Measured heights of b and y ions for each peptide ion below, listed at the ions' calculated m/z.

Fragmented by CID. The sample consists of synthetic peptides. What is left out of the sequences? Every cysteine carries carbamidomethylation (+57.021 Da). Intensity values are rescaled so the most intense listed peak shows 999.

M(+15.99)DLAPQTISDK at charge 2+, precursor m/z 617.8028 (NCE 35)
262.140  16 (y_2)
263.070  128 (b_2)
282.155  5 (y_5^2)
346.185  1 (y_6^2)
349.172  128 (y_3)
376.154  423 (b_3)
394.711  24 (y_7^2)
430.230  17 (y_8^2)
447.191  388 (b_4)
462.256  28 (y_4)
486.772  4 (y_9^2)
544.244  6 (b_5)
544.285  6 (y_10^2)
563.304  55 (y_5)
672.302  17 (b_6)
691.362  8 (y_6)
773.350  9 (b_7)
788.415  999 (y_7)
859.452  418 (y_8)
886.434  79 (b_8)
972.536  107 (y_9)
973.466  56 (b_9)
1087.563  13 (y_10)
1088.493  16 (b_10)

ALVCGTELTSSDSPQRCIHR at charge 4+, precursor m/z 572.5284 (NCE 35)
175.119  18 (y_1)
185.128  169 (b_2)
213.135  44 (y_3^2)
284.197  146 (b_3)
293.150  7 (y_4^2)
312.178  27 (y_2)
351.851  21 (y_8^3)
371.200  29 (y_5^2)
390.193  18 (y_9^3)
419.204  54 (y_10^3)
435.230  16 (y_6^2)
444.228  119 (b_4)
448.214  198 (y_11^3)
481.897  332 (y_12^3)
483.756  96 (y_7^2)
501.249  70 (b_5)
519.591  185 (y_13^3)
527.272  300 (y_8^2)
562.606  19 (y_14^3)
584.786  223 (y_9^2)
585.293  129 (y_4)
596.288  238 (y_15^3)
602.297  48 (b_6)
615.295  269 (y_16^3)
628.302  505 (y_10^2)
668.639  540 (y_17^3)
671.818  999 (y_11^2)
701.662  925 (y_18^3)
704.998  117 (b_19^3)
722.341  677 (y_12^2)
731.339  209 (b_7)
739.356  20 (y_19^3)
741.394  16 (y_5)
778.884  130 (y_13^2)
843.405  36 (y_14^2)
844.423  169 (b_8)
869.452  9 (y_6)
893.929  21 (y_15^2)
922.439  106 (y_16^2)
931.922  6 (b_17^2)
945.471  56 (b_9)
988.464  6 (b_18^2)
1002.455  15 (y_17^2)
1032.503  8 (b_10)
1051.989  1 (y_18^2)
1053.537  3 (y_8)
1056.994  2 (b_19^2)
1119.535  1 (b_11)
1168.564  1 (y_9)
1234.562  4 (b_12)
1255.596  1 (y_10)

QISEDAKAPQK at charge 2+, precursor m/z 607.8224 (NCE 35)
242.150  145 (b_2)
275.171  124 (y_2)
286.182  25 (y_5^2)
329.182  49 (b_3)
372.224  701 (y_3)
379.214  44 (y_7^2)
422.214  19 (b_8^2)
443.261  547 (y_4)
458.225  137 (b_4)
487.251  206 (y_9^2)
534.770  220 (b_10^2)
543.793  259 (y_10^2)
571.356  332 (y_5)
573.251  117 (b_5)
642.393  652 (y_6)
644.289  77 (b_6)
757.420  488 (y_7)
772.384  268 (b_7)
843.421  133 (b_8)
886.463  187 (y_8)
940.473  111 (b_9)
973.495  999 (y_9)
1068.532  167 (b_10)

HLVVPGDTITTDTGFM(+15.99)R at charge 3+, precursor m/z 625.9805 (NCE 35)
175.119  1 (y_1)
225.147  1 (b_4^2)
235.115  6 (y_3^2)
251.150  79 (b_2)
273.674  6 (b_5^2)
302.184  3 (b_6^2)
314.150  30 (y_5^2)
322.154  70 (y_2)
350.219  49 (b_3)
410.222  215 (b_8^2)
422.187  88 (y_7^2)
449.287  383 (b_4)
466.764  528 (b_9^2)
469.223  249 (y_3)
472.711  458 (y_8^2)
517.287  999 (b_10^2)
526.244  501 (y_4)
529.253  111 (y_9^2)
546.340  24 (b_5)
567.811  37 (b_11^2)
579.777  36 (y_10^2)
603.361  43 (b_6)
627.292  3 (y_5)
665.801  17 (y_12^2)
675.849  670 (b_13^2)
704.359  173 (b_14^2)
714.327  63 (y_13^2)
718.388  107 (b_7)
742.319  608 (y_6)
763.861  26 (y_14^2)
777.894  163 (b_15^2)
813.396  17 (y_15^2)
819.436  527 (b_8)
843.367  561 (y_7)
851.411  198 (b_16^2)
932.520  386 (b_9)
944.414  860 (y_8)
1033.568  72 (b_10)
1057.498  17 (y_9)
1134.615  5 (b_11)
1158.546  2 (y_10)
1249.642  2 (b_12)
1407.711  2 (b_14)

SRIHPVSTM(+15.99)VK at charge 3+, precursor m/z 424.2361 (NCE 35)
122.574  1 (b_2^2)
147.113  16 (y_1)
179.116  1 (b_3^2)
197.112  67 (y_3^2)
244.140  14 (b_2)
246.181  9 (y_2)
247.636  55 (y_4^2)
247.645  55 (b_4^2)
296.172  54 (b_5^2)
345.706  143 (b_6^2)
357.224  165 (b_3)
389.212  999 (y_7^2)
389.222  999 (b_7^2)
393.217  11 (y_3)
439.746  14 (b_8^2)
457.742  5 (y_8^2)
494.264  867 (y_4)
494.283  867 (b_4)
513.263  80 (b_9^2)
514.284  21 (y_9^2)
581.296  423 (y_5)
591.336  2 (b_5)
592.334  1 (y_10^2)
680.365  56 (y_6)
690.405  10 (b_6)
777.417  34 (y_7)
777.437  34 (b_7)
878.484  1 (b_8)
914.476  1 (y_8)
1025.520  1 (b_9)

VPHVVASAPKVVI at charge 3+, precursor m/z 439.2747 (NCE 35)
132.102  61 (y_1)
197.128  8 (b_2)
217.132  1 (b_4^2)
231.170  12 (y_2)
266.666  14 (b_5^2)
278.197  230 (y_5^2)
302.184  16 (b_6^2)
313.715  36 (y_6^2)
330.239  7 (y_3)
334.187  9 (b_3)
345.700  27 (b_7^2)
357.231  37 (y_7^2)
381.219  336 (b_8^2)
392.750  48 (y_8^2)
429.745  72 (b_9^2)
433.256  33 (b_4)
458.334  9 (y_4)
491.818  3 (y_10^2)
493.793  10 (b_10^2)
532.324  30 (b_5)
543.327  186 (b_11^2)
555.386  563 (y_5)
560.348  22 (y_11^2)
592.861  999 (b_12^2)
603.361  65 (b_6)
608.874  13 (y_12^2)
626.424  22 (y_6)
690.393  34 (b_7)
713.456  26 (y_7)
761.430  70 (b_8)
784.493  10 (y_8)
858.483  1 (b_9)
1085.647  3 (b_11)

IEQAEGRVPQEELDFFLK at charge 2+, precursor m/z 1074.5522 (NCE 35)
371.193  27 (b_3)
407.265  105 (y_3)
442.230  16 (b_4)
554.334  531 (y_4)
571.272  29 (b_5)
584.798  12 (y_9^2)
619.312  29 (b_11^2)
628.294  6 (b_6)
633.324  7 (y_10^2)
669.361  112 (y_5)
682.858  6 (y_11^2)
683.833  54 (b_12^2)
740.376  37 (b_13^2)
760.909  5 (y_12^2)
782.445  119 (y_6)
784.395  300 (b_7)
789.420  192 (y_13^2)
797.889  151 (b_14^2)
853.941  70 (y_14^2)
871.423  181 (b_15^2)
883.463  614 (b_8)
889.460  54 (y_15^2)
911.487  163 (y_7)
944.957  358 (b_16^2)
953.489  461 (y_16^2)
980.516  22 (b_9)
1040.530  65 (y_8)
1108.575  141 (b_10)
1168.589  5 (y_9)
1237.617  264 (b_11)
1265.641  499 (y_10)
1364.710  100 (y_11)
1366.660  308 (b_12)
1479.744  191 (b_13)
1520.811  19 (y_12)
1577.832  136 (y_13)
1594.771  999 (b_14)
1706.875  26 (y_14)
1741.839  201 (b_15)
1777.912  19 (y_15)
1888.908  189 (b_16)

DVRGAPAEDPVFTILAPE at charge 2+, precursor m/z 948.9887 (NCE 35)
316.150  40 (y_3)
371.204  7 (b_3)
428.225  6 (b_4)
429.234  16 (y_4)
456.215  2 (b_9^2)
499.262  33 (b_5)
504.741  3 (b_10^2)
542.318  17 (y_5)
554.275  5 (b_11^2)
596.315  5 (b_6)
627.809  12 (b_12^2)
643.366  13 (y_6)
667.352  7 (b_7)
678.333  38 (b_13^2)
734.875  78 (b_14^2)
790.435  12 (y_7)
791.417  230 (b_15^2)
796.395  64 (b_8)
826.936  999 (b_16^2)
841.941  11 (y_16^2)
875.462  76 (b_17^2)
889.503  4 (y_8)
891.475  16 (y_17^2)
911.422  70 (b_9)
986.556  29 (y_9)
1008.474  3 (b_10)
1101.583  12 (y_10)
1107.543  47 (b_11)
1230.625  3 (y_11)
1254.611  45 (b_12)
1301.662  2 (y_12)
1355.659  74 (b_13)
1398.715  39 (y_13)
1468.743  72 (b_14)
1469.752  36 (y_14)
1526.774  6 (y_15)
1581.827  127 (b_15)
1652.864  614 (b_16)
1682.875  1 (y_16)
1749.917  1 (b_17)

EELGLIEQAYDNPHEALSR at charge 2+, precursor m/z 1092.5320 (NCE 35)
372.177  21 (b_3)
375.235  62 (y_3)
429.198  36 (b_4)
446.272  249 (y_4)
519.752  11 (y_9^2)
542.282  102 (b_5)
575.315  161 (y_5)
601.283  10 (y_10^2)
636.802  5 (y_11^2)
655.366  94 (b_6)
700.831  13 (y_12^2)
712.374  111 (y_6)
765.353  75 (y_13^2)
784.409  79 (b_7)
805.378  11 (b_14^2)
809.426  999 (y_7)
821.895  118 (y_14^2)
869.900  10 (b_15^2)
878.437  96 (y_15^2)
905.418  46 (b_16^2)
906.947  146 (y_16^2)
912.467  72 (b_8)
923.469  986 (y_8)
963.489  283 (y_17^2)
983.504  153 (b_9)
1005.476  22 (b_18^2)
1028.011  37 (y_18^2)
1038.496  426 (y_9)
1146.568  56 (b_10)
1201.560  564 (y_10)
1261.595  215 (b_11)
1272.597  461 (y_11)
1375.638  119 (b_12)
1400.655  261 (y_12)
1472.690  7 (b_13)
1529.698  526 (y_13)
1609.749  82 (b_14)
1642.782  180 (y_14)
1738.792  195 (b_15)
1755.866  17 (y_15)
1809.829  57 (b_16)
1812.887  20 (y_16)
1922.913  89 (b_17)
1925.972  12 (y_17)

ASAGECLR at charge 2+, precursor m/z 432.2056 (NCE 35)
159.076  208 (b_2)
175.119  172 (y_1)
230.114  58 (b_3)
287.135  81 (b_4)
288.203  96 (y_2)
289.142  40 (y_4^2)
317.652  36 (y_5^2)
353.171  999 (y_6^2)
396.687  427 (y_7^2)
416.178  174 (b_5)
448.234  332 (y_3)
576.208  47 (b_6)
577.276  252 (y_4)
634.298  877 (y_5)
689.292  104 (b_7)
705.335  836 (y_6)
792.367  25 (y_7)